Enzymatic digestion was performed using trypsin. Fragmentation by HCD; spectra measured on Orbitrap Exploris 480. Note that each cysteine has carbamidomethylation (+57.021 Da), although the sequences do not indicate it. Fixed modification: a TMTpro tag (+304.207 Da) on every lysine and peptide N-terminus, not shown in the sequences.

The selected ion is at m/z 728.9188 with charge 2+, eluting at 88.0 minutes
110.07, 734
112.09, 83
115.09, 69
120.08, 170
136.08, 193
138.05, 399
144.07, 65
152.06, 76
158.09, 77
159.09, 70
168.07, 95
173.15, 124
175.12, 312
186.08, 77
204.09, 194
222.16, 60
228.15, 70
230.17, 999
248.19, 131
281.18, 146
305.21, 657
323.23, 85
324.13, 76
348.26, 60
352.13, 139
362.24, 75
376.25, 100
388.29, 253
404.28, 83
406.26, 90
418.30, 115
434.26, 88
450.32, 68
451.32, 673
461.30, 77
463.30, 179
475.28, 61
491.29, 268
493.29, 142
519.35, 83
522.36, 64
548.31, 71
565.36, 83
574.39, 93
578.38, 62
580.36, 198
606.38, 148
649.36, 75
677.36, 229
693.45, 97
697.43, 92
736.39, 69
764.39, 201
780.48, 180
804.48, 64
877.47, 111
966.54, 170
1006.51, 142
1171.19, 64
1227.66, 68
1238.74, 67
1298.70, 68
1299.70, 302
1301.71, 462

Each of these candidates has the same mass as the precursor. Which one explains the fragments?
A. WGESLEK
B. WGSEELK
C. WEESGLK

A, that is, WGESLEK.

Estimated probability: 99%
Fragment assignments: 451.32 = y1; 305.21 = cleaved tag; 491.29 = b1; 677.36 = b3; 764.39 = b4; 580.36 = y2; 780.48 = y4; 463.30 = a1; 966.54 = y6; 1006.51 = b6; 877.47 = b5; 693.45 = y3; 649.36 = a3; 548.31 = b2; 159.09 = W immonium; 736.39 = a4